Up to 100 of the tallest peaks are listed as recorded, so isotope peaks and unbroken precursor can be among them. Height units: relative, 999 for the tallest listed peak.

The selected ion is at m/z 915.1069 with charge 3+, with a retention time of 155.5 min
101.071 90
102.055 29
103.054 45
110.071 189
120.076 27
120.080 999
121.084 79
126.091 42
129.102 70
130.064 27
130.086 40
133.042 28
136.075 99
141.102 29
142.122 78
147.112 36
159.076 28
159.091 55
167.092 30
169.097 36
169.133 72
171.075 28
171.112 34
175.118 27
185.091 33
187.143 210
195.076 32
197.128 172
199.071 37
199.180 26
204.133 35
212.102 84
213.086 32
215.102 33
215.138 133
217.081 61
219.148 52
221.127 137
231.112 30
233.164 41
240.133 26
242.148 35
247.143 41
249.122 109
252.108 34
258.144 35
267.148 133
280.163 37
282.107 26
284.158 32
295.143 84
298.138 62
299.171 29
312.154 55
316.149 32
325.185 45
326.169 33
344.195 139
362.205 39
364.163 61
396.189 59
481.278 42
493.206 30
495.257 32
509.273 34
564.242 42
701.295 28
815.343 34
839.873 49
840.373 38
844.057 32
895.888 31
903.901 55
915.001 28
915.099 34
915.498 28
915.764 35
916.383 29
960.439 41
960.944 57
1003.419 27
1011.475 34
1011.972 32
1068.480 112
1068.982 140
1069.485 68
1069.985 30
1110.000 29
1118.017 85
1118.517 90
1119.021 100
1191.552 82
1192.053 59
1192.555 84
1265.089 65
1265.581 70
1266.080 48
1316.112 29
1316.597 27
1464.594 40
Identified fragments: y1 +K 147.112, y2 +G 204.133, y3 +C(+57.02) 364.163, y4 +E 493.206, y5 +A 564.242, y6 +H 701.295, y7 +N 815.343, y9 +ST 1003.419, y15++ 839.873, y16++ +Q 903.901, y17++ +L 960.439, y19++ +DT 1068.480, y20++ +V 1118.017, y21++ +F 1191.552, y22++ +F 1265.089, b2 +IT 215.138, b3 +F 362.205, b4 +F 509.273, y1-H2O 129.102, y1-NH3 130.086, b2-H2O 197.128, b3-H2O 344.195, a2 187.143, a4 481.278, p+++ 915.099, DT-H2O internal 199.071, VD internal 215.102, DT internal 217.081, FV-CO internal 219.148, TF-CO internal 221.127, TF-H2O internal 231.112, LQ internal 242.148, FV internal 247.143, TF internal 249.122, NH internal 252.108, FF-CO internal 267.148, FF internal 295.143, VDT-H2O internal 298.138, VDT internal 316.149, TFF internal 396.189, TFFV internal 495.257, immonium Q 101.071, immonium E 102.055, immonium H 110.071, immonium F 120.080, immonium C(cam) 133.042, immonium F isotope 121.084, y15++ isotope 840.373, y17++ isotope 960.944, y19++ isotope 1068.982, y19++ 2nd isotope 1069.485, y19++ 3rd isotope 1069.985, y20++ isotope 1118.517, y20++ 2nd isotope 1119.021, y21++ isotope 1192.053, y21++ 2nd isotope 1192.555, y22++ isotope 1265.581, y22++ 2nd isotope 1266.080
Potential peptides:
- ITFFVDTLQTIFNAESTNHAEC(+57.02)GK (prob. 99%)
Modifications: carbamidomethylation on C22 | Formula: C121H183N31O40S | Calculated mass: 2742.2959 Da | Matched intensity: 75% | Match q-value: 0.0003 | Protein match: BMA-AMPH-1 (bma-amph-1, A0A0K0JF81) | Order not shown by the fragments: I1-T2, D6-T7, T10-E15, S16-T17

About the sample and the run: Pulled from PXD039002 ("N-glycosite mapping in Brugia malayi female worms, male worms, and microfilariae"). Sampled organism(s): Brugia malayi. Experimental condition: material: microfilariae; time: microfilariae; treatment: PNGase F deglycosylation in 18O water; extract: total tryptic peptides (no enrichment). Digestion protease: trypsin. The instrument was Q Exactive, and the fragmentation method was HCD.